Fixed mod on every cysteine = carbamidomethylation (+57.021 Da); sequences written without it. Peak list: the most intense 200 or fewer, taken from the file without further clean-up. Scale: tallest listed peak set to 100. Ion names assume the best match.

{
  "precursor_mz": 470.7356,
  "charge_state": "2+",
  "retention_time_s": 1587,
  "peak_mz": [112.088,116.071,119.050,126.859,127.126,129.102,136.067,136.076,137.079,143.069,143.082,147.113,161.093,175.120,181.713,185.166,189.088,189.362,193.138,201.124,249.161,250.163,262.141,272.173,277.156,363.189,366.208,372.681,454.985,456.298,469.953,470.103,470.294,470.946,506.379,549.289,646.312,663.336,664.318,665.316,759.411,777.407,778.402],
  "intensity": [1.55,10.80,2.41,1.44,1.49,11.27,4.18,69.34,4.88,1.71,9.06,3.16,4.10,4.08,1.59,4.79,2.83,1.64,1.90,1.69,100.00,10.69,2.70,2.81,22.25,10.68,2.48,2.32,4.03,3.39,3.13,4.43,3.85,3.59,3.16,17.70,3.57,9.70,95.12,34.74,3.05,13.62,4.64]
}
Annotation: 147.113: y1 +K; 262.141: y2 +N(deam); 363.189: y3 +T; 549.289: y5 +SV; 664.318: y6 +D; 777.407: y7 +L; 277.156: b2 +YL; 129.102: y1-H2O; 646.312: y6-H2O; 249.161: a2; 201.124: int. VT; 136.076: imm(Y); 137.079: imm(Y) iso1; 250.163: a2 iso1; 665.316: y6 iso1
Candidate: YLDSVTN(deam)K (99%)
PTMs: deamidation on N7
Bonds covered: 6 of 7
Neutral mass: 939.457 Da
Residues the ladder does not order: S4-V5

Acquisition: Sample: Homo sapiens. Enzyme used for proteolysis: trypsin. Ions fragmented via HCD.